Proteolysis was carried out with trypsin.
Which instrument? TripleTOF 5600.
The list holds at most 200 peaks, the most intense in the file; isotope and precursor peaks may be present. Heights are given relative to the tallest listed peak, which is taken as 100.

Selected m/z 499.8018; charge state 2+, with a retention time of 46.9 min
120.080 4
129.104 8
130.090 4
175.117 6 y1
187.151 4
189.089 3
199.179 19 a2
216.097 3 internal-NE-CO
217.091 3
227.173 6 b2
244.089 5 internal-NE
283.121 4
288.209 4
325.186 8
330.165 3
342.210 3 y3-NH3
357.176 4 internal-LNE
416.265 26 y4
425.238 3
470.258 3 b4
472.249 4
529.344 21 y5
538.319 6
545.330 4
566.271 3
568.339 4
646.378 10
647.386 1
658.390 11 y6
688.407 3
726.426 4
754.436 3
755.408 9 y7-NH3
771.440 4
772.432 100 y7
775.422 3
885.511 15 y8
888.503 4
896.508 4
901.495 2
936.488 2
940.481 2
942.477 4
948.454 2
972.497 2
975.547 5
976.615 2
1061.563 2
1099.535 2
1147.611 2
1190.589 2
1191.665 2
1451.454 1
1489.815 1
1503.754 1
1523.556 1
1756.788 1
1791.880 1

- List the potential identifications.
  - LLNELGALR 0.99

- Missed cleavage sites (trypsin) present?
  Count: 0.

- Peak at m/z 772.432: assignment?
  The peak at m/z 772.432 comes from y7, that is, the last 7 residues (NELGALR), charge 1+.

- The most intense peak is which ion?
  m/z: 772.432 | Ion: y7 | Description: the last 7 residues (NELGALR), charge 1+